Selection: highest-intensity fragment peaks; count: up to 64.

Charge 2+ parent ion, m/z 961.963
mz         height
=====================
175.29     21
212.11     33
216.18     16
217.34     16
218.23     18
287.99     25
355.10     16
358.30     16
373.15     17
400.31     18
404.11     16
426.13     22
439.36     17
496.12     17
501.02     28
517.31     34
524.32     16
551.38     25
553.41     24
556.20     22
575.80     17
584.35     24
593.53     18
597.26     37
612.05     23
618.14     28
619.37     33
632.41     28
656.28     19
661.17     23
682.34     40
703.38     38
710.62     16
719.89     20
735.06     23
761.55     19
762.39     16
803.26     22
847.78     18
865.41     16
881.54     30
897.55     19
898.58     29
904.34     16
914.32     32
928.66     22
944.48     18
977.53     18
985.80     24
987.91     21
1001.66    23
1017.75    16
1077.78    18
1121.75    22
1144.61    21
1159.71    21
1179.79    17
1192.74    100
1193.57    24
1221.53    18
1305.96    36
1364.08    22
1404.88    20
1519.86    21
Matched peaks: 175.29: y1, 400.31: y3-H2O, 597.26: y11^2+, 618.14: b7, 661.17: y5, 1121.75: y10, 1144.61: b13-NH3, 1192.74: y11, 1193.57: y11 M+1, 1305.96: y12, 1404.88: y13
Likeliest peptide: GGADFAVLASANSTENKDR (fairly confident)
Modified residues: none
Molecular formula: C79H127N25O31
Calculated mass: 1921.9130 Da
Share of listed intensity explained: 23%
Cleavages seen: 6 of 18
Protein's organism: Deinococcus radiodurans

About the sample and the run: Proteins were subjected to digestion with trypsin. For these spectra the fragmentation method was HCD. Fragment tolerance: 0.5 m/z.